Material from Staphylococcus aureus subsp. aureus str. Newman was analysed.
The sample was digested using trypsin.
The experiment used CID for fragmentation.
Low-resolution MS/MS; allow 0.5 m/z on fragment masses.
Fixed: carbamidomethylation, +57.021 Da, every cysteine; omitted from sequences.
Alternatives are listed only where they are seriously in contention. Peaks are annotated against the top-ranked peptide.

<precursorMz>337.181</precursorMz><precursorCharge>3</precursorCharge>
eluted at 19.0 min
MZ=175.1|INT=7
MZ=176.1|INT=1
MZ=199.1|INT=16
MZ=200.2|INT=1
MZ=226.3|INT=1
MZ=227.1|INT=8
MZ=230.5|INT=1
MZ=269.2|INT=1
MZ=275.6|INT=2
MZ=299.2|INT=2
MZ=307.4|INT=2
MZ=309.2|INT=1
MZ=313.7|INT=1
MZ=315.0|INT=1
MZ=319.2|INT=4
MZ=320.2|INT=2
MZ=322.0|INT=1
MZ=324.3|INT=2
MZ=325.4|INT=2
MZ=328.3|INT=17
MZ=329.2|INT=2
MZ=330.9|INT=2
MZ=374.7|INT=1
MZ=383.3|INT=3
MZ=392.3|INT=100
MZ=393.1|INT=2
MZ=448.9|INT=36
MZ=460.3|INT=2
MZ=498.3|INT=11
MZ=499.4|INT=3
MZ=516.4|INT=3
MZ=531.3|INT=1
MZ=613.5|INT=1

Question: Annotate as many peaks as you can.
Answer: y7++ 392.3; y8++ 448.9; a2 199.1; b2 227.1; y7-H2O++ 383.3; b5++ 275.6; y4 460.3

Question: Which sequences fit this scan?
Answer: IIGEHPKES
Match probability: 99%

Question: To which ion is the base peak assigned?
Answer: The signal at m/z 392.3 corresponds to y7++, namely the last 7 residues (GEHPKES), charge 2+.

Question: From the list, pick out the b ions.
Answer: b2 and b5.

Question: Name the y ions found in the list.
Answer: y4, y7 and y8.

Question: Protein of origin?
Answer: UDP-N-acetylenolpyruvoylglucosamine reductase (murB, A6QF47), residues 299 to 307.